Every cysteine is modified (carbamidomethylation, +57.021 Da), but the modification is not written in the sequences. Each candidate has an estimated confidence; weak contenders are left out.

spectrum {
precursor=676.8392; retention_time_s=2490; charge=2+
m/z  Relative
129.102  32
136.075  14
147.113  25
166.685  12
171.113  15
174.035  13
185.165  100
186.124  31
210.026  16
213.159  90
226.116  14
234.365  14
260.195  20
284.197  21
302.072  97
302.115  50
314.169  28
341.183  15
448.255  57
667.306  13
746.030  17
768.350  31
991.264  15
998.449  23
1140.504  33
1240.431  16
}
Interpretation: LVAATETSQAM[+15.9949]SK [0.99]
Modifications: oxidation on M11
Chemical formula: C55H97N15O22S
Explained intensity: 47%
From protein: Peptidase S41 (BSQ49_06310, A0A3Q8C9M8)
Location: 48-60
Species: Liquorilactobacillus hordei
Precursor neutral mass: 1351.664 Da
Residues whose order the peaks leave open: L1-V2, T5-E6, S8-S12
Fragment assignments:
129.10 y1-H2O
147.11 y1
171.11 internal VA
185.17 a2
213.16 b2
284.20 b3
667.31 y6
768.35 y7
998.45 y9
1140.50 y11

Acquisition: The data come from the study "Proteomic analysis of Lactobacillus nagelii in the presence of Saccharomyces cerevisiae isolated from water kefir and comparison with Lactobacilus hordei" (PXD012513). Sample details: organism: Liquorilactobacillus hordei; strain: TMW 1.1822; material: whole culture cells; treatment: none (single culture); time: 10 hour; medium: water kefir medium. Protease used: trypsin. Instrument: Q Exactive HF (fragmentation by HCD).